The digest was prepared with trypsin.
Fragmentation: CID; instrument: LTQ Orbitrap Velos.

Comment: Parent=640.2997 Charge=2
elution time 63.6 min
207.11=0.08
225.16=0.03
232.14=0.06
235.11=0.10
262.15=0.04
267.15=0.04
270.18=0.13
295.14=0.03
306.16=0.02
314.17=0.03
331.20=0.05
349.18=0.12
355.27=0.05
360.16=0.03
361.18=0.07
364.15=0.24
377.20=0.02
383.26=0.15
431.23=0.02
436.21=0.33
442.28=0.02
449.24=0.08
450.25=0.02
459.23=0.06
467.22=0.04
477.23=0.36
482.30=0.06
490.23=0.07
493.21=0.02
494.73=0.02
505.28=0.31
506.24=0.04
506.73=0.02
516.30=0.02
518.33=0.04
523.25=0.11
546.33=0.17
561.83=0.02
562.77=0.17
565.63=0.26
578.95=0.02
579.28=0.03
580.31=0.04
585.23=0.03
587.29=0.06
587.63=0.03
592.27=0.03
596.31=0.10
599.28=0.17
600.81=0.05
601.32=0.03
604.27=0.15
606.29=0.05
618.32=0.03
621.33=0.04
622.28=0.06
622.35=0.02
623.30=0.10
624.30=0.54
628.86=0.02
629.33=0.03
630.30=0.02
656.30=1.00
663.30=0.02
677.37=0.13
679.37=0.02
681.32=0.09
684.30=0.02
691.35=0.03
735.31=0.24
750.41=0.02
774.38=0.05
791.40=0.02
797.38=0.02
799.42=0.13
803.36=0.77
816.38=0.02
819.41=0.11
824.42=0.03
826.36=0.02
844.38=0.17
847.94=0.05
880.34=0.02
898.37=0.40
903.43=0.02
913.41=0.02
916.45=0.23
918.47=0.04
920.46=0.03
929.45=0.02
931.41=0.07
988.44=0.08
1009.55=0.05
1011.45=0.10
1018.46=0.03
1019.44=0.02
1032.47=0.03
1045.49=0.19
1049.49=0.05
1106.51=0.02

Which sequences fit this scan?
YAELFGYSSSR - very strong, 99%

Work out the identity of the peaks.
a(2) at 207.11 | b(2) at 235.11 | y(2) at 262.15 | int. AEL at 314.17 | y(3) at 349.18 | b(3) at 364.15 | y(4) at 436.21 | a(4) at 449.24 | b(4)-H2O at 459.23 | b(4) at 477.23 | y(9)^2 at 523.25 | a(5) at 596.31 | y(5) at 599.28 | b(5)-H2O at 606.29 | b(5) at 624.30 | y(6) at 656.30 | b(6) at 681.32 | y(7) at 803.36 | b(7) at 844.38 | b(8)-H2O at 913.41 | y(8) at 916.45 | b(8) at 931.41 | b(9) at 1018.46 | y(9) at 1045.49